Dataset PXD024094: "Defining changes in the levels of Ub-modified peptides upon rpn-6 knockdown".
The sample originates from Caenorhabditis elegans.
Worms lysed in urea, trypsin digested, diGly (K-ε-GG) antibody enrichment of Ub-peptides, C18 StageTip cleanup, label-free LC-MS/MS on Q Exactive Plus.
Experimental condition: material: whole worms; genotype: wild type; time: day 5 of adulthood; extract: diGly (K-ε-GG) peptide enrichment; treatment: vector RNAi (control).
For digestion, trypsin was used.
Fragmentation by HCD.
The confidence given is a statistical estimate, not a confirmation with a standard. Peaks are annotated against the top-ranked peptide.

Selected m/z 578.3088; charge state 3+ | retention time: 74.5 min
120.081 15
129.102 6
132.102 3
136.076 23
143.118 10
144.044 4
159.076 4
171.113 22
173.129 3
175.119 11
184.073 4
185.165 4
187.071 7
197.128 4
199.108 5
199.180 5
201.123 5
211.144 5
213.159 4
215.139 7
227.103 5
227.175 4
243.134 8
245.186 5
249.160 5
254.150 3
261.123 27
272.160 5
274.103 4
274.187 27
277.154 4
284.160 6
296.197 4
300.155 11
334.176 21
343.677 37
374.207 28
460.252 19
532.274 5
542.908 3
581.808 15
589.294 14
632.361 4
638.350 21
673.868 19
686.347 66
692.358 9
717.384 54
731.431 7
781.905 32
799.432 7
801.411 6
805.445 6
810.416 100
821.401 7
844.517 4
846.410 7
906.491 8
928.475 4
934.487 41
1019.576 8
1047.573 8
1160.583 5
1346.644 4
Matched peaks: no assignments
Suggested sequence: unknown
Neutral mass: 1731.905 Da